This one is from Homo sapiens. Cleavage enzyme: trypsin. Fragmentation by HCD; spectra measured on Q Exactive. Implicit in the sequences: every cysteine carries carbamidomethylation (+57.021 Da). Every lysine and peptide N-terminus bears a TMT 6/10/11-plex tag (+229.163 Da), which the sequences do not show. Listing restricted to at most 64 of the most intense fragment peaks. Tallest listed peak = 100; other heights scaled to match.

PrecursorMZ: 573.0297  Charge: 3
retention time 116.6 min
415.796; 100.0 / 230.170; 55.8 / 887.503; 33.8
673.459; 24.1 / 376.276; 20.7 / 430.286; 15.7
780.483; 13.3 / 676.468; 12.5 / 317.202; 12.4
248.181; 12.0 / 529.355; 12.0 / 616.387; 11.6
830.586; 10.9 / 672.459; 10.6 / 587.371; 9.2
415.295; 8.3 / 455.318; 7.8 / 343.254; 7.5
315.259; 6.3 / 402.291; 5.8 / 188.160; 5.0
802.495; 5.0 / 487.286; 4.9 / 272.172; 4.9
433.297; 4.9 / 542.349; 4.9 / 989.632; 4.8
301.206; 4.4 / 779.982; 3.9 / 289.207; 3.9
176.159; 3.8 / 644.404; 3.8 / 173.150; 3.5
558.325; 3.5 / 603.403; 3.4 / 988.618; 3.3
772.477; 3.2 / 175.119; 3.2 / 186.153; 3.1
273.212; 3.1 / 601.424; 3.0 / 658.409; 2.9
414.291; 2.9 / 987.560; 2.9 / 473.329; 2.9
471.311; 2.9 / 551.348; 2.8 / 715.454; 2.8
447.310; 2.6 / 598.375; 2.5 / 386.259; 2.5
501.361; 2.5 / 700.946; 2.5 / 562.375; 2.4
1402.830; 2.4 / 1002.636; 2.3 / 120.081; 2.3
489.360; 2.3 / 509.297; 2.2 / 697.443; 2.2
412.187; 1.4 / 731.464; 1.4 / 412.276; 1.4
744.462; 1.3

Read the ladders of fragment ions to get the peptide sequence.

Precursor at m/z 573.0297 and 3+, hence neutral mass 1716.067 Da.

For the y series, read from the C-terminus and start from water plus a proton (19.018):
y1 376.276: +357.258 = K(+229.16)
y3 830.586: +454.310 = a gap that may be K(+229.16) + P (this step gives no order)
y5 1002.636: +172.050 = a gap that may be D + G (this step gives no order)
Difference between MH+ and the last y ion: 714.44 = a gap (residues unknown)

Series: b; read from: N-terminus; start: a proton (1.007):
b1 317.202: +316.195 = S with the terminal +229.16
b2 430.286: +113.084 = L/I
b3 529.355: +99.069 = V
b4 616.387: +87.032 = S
b5 715.454: +99.067 = V
b6 772.477: +57.023 = G
b7 887.503: +115.026 = D
From: last b ion; to: whole peptide (MH+ - H2O); difference: 811.56 = a gap (residues unknown)

Reading, N- to C-terminus: SLVSVGD[gap 454.310]K (unresolved stretches are given as masses). Mass does not tell L from I, so L stands for either.

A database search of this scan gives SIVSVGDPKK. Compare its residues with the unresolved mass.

454.310 Da is PK(tmt), whose residues add up to 454.311.
Peptide mass: 1716.075 Da (calculated).

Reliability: 99%
Interpreted peaks:
mz,ion
230.170,whole tag
289.207,a_1
317.202,b_1
376.276,y_1
402.291,a_2
412.276,b_2-H2O
415.796,y_3^2
430.286,b_2
455.318,int PK
501.361,a_3
529.355,b_3
542.349,y_6-H2O^2
598.375,b_4-H2O
616.387,b_4
644.404,y_8^2
697.443,b_5-H2O
700.946,y_9^2
715.454,b_5
772.477,b_6
830.586,y_3
887.503,b_7
1002.636,y_5